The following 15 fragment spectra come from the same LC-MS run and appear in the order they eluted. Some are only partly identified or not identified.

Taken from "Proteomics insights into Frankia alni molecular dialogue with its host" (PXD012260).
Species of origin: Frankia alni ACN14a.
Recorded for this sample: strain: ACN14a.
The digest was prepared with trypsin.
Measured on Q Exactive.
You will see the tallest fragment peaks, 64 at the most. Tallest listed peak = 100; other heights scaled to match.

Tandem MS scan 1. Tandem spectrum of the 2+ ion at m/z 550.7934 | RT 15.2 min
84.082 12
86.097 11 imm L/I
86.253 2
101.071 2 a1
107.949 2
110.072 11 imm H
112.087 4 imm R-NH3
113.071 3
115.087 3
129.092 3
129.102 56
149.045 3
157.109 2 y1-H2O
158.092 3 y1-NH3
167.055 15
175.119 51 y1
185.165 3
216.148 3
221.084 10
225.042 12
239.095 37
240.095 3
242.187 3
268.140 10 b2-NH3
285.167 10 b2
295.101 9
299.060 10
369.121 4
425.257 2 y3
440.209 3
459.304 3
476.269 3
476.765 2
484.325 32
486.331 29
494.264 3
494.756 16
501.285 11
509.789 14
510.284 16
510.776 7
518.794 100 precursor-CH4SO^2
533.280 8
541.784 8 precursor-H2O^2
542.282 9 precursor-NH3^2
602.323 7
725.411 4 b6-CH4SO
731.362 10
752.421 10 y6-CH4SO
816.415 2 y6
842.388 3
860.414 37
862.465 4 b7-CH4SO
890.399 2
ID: QRPFM(+15.99)IHR
Match probability: 90%
Mods: oxidation on M5; Chemical formula: C48H77N17O11S; Theoretical neutral mass: 1099.5709 Da; Bonds covered: 3 of 7; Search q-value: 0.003

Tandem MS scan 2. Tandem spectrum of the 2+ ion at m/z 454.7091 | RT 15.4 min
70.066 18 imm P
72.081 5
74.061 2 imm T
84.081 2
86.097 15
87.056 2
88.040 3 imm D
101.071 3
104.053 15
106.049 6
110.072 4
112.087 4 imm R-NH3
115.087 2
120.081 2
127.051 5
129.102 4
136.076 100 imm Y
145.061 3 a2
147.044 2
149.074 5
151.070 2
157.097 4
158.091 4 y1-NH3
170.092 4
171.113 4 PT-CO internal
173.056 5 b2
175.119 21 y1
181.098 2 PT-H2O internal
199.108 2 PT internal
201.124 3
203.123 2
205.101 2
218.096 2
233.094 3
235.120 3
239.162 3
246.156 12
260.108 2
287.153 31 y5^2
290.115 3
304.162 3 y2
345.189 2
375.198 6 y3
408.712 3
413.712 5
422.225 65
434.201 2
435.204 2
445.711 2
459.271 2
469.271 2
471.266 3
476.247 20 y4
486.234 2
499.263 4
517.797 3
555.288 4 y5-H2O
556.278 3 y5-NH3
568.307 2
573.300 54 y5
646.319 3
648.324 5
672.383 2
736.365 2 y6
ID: GDYPTAER
Match probability: 99%
Mods: none; Chemical formula: C38H57N11O15; Theoretical neutral mass: 907.4036 Da; Bonds covered: 6 of 7; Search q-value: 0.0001

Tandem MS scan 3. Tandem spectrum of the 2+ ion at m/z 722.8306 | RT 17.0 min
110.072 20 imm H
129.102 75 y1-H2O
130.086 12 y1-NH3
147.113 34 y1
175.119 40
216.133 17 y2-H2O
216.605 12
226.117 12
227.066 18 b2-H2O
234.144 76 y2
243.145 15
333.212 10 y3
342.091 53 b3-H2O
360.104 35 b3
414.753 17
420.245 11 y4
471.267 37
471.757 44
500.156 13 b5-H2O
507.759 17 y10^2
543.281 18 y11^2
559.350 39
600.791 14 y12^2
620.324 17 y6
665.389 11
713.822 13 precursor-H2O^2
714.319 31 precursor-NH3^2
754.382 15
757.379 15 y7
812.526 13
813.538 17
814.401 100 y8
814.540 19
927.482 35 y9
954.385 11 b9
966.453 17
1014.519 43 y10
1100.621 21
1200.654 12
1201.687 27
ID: EDDASIGHEASVSK
Match probability: 99%
Mods: none; Chemical formula: C58H93N17O26; Theoretical neutral mass: 1443.6478 Da; Bonds covered: 12 of 13; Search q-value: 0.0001

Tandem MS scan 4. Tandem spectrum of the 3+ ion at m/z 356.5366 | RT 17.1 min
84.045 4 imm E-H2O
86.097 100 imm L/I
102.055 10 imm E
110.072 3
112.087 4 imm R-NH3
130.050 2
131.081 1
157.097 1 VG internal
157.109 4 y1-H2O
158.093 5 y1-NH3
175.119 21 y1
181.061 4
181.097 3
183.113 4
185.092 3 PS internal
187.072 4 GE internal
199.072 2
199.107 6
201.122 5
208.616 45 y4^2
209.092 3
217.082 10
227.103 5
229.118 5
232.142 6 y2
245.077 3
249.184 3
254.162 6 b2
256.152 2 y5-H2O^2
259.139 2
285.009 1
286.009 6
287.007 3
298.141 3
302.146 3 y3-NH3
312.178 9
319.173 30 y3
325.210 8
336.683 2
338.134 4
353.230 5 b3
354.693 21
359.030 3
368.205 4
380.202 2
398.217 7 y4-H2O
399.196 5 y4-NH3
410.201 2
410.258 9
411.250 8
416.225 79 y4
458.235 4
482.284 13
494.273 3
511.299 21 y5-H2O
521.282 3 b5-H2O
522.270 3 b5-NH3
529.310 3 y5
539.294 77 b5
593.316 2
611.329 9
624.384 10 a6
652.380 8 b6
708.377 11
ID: RPVGELPSGR
Match probability: 99%
Mods: none; Chemical formula: C45H78N16O14; Theoretical neutral mass: 1066.5883 Da; Bonds covered: 7 of 9; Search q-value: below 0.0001
Further peaks fit a co-eluting peptide: LDEPEAVHR [z=3] - b2 229.118, y2 312.178, y3 411.250, y4 482.284, y5 611.329, y6 708.377

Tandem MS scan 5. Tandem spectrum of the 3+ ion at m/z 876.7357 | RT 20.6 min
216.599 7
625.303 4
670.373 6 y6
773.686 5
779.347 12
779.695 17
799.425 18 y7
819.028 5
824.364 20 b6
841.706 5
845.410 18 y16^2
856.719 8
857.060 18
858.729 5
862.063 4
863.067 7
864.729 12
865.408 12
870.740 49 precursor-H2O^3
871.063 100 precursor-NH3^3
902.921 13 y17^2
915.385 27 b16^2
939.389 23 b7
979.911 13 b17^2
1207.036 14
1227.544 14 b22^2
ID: YEYRPDDGGRSPYGTDEPGGQRR
Match probability: 60%

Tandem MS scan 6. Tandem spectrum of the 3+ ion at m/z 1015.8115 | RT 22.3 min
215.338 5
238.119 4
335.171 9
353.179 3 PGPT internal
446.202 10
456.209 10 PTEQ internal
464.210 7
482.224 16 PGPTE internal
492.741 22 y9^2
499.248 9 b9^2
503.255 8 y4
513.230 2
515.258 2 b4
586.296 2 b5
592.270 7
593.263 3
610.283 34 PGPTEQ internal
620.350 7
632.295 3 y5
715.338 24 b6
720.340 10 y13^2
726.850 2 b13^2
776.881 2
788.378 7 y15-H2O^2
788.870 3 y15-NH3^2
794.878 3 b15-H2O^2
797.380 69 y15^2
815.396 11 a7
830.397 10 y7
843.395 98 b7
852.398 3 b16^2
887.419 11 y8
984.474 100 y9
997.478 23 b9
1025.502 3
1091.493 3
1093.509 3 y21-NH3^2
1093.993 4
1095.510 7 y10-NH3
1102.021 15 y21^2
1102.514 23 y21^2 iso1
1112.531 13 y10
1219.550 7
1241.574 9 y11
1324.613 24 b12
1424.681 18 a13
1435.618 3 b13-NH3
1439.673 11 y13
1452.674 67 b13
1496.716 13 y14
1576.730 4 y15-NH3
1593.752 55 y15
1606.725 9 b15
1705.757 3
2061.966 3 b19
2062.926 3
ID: RTEQAEQPGPTEQPGPTEQPGPTEQAER
Match probability: 99%
Mods: none; Chemical formula: C125H197N39O50; Theoretical neutral mass: 3044.4071 Da; Bonds covered: 17 of 27; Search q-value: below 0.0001

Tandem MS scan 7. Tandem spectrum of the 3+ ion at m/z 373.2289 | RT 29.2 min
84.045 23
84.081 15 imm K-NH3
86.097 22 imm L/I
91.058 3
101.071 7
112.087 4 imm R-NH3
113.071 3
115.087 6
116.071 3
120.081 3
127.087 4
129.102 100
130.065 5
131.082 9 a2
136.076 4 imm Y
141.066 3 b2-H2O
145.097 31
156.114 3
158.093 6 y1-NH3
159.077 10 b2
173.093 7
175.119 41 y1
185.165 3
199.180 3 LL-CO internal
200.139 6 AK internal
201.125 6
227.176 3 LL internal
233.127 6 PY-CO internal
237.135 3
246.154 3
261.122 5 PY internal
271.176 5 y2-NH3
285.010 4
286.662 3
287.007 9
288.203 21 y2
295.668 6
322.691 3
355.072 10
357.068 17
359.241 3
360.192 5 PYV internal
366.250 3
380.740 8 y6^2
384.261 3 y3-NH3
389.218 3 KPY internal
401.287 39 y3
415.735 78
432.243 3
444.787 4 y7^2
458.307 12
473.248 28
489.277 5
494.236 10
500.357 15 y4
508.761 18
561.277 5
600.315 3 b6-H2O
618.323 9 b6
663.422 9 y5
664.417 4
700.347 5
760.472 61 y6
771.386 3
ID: TGAKPYVLLR
Match probability: 99%
Mods: none; Chemical formula: C52H88N14O13; Theoretical neutral mass: 1116.6655 Da; Bonds covered: 8 of 9; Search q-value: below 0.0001

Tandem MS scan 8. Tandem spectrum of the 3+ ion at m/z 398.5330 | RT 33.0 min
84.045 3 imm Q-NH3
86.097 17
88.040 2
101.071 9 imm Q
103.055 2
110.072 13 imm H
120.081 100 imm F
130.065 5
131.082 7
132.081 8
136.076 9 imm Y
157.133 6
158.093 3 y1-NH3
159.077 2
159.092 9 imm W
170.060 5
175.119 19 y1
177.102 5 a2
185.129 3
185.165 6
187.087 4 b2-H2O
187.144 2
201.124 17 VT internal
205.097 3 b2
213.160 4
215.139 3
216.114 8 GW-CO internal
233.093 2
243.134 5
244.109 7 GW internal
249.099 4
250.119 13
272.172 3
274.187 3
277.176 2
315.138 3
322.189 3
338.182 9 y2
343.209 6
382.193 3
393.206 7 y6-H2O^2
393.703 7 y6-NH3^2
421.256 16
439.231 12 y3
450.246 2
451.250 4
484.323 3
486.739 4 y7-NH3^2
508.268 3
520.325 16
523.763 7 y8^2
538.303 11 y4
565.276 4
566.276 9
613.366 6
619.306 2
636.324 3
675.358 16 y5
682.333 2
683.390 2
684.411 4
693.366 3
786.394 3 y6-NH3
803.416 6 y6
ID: FGWQHVTYR
Match probability: 99%
Mods: none; Chemical formula: C57H76N16O13; Theoretical neutral mass: 1192.5778 Da; Bonds covered: 8 of 8; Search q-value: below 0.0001

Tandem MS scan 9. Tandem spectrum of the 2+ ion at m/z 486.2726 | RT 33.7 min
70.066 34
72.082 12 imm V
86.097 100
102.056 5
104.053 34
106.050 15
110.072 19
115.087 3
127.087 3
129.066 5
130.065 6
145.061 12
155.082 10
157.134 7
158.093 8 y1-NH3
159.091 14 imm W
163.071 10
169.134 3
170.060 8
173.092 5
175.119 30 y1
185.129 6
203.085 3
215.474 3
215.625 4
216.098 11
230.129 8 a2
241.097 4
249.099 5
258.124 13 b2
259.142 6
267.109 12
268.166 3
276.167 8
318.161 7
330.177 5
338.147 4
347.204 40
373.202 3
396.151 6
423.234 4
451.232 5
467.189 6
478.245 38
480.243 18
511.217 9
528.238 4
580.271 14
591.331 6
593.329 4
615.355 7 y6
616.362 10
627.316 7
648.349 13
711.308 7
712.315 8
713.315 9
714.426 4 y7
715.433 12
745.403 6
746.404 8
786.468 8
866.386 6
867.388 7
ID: WAVQAAAVR
Match probability: 90%
Mods: none; Chemical formula: C44H70N14O11; Theoretical neutral mass: 970.5348 Da; Bonds covered: 3 of 8; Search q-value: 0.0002
Further peaks fit a co-eluting peptide: LAEHEMPGLMATR [z=3] - b2 185.129, y2 276.167, y3 347.204, b4 451.232, y4 478.245, b5 580.271, y5 591.331, y6 648.349, y7 745.403

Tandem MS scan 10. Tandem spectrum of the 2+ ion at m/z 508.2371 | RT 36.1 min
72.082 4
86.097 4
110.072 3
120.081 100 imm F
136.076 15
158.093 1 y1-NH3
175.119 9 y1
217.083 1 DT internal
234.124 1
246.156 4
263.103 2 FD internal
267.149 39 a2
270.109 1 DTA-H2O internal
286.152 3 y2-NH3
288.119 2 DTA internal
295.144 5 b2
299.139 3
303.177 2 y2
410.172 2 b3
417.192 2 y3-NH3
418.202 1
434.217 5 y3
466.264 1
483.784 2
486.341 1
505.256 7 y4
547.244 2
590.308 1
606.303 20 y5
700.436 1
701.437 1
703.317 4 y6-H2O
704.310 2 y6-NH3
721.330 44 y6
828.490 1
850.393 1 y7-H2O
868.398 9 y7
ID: FFDTAMQR
Match probability: 99%
Mods: none; Chemical formula: C45H66N12O13S; Theoretical neutral mass: 1014.4593 Da; Bonds covered: 7 of 7; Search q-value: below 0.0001

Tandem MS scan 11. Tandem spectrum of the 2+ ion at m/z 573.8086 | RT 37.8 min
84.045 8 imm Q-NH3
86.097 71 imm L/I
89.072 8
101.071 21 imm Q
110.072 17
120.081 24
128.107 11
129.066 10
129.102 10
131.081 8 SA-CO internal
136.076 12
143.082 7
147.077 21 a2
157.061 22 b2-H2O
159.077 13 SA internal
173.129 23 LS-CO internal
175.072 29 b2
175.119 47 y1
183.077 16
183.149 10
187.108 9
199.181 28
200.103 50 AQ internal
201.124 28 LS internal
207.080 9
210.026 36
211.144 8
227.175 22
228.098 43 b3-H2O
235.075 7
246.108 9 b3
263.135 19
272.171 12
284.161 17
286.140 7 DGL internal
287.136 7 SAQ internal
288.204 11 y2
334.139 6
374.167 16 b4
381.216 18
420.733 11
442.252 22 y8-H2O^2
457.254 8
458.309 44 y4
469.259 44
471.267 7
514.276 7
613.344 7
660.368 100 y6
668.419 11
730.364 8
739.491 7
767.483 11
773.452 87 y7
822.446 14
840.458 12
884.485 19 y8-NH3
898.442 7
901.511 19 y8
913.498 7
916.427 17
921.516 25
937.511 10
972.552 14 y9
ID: SSAQLSDGLLR
Match probability: 99%
Mods: none; Chemical formula: C47H83N15O18; Theoretical neutral mass: 1145.6041 Da; Bonds covered: 7 of 10; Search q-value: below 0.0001
Further peaks fit a co-eluting peptide: ILVADRVPPPA [z=2] - y2 187.108, b2 227.175, y3 284.161, y4 381.216, b7 767.483, y8 822.446, y9 921.516

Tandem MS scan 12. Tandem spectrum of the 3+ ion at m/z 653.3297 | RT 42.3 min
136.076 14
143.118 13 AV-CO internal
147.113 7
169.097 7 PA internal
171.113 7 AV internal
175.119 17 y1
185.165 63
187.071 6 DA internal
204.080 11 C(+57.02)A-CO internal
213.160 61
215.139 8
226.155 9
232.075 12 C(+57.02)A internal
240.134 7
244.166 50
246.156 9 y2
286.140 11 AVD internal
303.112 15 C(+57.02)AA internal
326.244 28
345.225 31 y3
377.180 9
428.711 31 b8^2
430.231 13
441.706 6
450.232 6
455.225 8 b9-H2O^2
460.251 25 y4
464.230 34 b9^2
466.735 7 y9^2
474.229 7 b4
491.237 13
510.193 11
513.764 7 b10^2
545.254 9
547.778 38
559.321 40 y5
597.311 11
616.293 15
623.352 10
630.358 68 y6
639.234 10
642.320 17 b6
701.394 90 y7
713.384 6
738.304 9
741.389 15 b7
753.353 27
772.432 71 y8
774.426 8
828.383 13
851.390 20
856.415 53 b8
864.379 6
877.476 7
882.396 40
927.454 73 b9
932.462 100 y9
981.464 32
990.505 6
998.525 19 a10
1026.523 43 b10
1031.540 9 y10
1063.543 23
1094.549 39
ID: TSREPAVDAVC(+57.02)AAAVDVAR
Match probability: 99%
Mods: carbamidomethylation on C11; Chemical formula: C80H136N26O29S; Theoretical neutral mass: 1956.9687 Da; Bonds covered: 14 of 18; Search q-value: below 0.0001

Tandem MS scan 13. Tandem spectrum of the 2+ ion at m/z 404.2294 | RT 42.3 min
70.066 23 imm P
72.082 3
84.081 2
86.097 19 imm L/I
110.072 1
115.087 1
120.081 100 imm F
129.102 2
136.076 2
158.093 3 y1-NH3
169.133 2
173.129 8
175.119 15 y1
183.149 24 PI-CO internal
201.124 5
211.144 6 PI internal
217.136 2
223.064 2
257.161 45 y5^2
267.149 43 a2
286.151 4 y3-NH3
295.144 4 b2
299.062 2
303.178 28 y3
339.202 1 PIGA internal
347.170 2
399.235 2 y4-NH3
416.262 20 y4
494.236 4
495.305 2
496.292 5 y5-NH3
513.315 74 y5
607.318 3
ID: FFPIGAR
Match probability: 99%
Mods: none; Chemical formula: C40H58N10O8; Theoretical neutral mass: 806.4439 Da; Bonds covered: 4 of 6; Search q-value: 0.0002

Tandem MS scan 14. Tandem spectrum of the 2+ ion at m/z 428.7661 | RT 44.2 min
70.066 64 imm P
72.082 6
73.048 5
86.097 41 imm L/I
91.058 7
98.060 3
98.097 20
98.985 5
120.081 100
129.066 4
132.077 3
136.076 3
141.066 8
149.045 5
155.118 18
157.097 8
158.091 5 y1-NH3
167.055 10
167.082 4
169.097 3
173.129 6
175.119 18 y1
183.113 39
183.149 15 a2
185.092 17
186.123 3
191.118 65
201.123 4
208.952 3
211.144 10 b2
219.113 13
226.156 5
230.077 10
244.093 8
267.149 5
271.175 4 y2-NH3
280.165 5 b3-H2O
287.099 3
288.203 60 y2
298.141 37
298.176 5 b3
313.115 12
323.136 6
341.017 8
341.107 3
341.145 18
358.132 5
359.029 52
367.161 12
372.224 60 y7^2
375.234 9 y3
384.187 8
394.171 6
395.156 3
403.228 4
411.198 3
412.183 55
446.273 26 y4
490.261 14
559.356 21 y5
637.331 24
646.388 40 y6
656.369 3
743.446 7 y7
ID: LPSLASLR
Match probability: 99%
Mods: none; Chemical formula: C38H69N11O11; Theoretical neutral mass: 855.5178 Da; Bonds covered: 7 of 7; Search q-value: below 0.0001

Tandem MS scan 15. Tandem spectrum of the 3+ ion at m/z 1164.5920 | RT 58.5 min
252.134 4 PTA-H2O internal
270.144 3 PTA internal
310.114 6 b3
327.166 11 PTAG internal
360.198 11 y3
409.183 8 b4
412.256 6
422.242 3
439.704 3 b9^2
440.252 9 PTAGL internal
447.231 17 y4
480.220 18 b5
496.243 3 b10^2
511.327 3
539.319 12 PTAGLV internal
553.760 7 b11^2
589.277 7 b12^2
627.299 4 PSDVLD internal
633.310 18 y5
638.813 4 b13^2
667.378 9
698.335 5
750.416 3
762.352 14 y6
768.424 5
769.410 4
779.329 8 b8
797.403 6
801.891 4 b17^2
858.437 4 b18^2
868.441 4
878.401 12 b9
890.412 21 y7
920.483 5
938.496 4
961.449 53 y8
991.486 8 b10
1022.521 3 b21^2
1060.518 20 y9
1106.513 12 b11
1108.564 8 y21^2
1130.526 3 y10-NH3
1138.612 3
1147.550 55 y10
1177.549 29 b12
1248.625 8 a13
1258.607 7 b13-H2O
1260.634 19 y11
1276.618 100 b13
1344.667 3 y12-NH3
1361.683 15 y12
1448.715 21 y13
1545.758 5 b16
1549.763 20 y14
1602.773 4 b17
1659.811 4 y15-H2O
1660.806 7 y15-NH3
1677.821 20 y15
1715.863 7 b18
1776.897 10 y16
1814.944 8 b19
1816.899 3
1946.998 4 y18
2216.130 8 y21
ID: DGHVAPSDVLDAVPTAGLVQTSTLSVAQEWSGQR
Match probability: 90%
Mods: none; Chemical formula: C150H239N43O53; Theoretical neutral mass: 3490.7328 Da; Bonds covered: 25 of 33; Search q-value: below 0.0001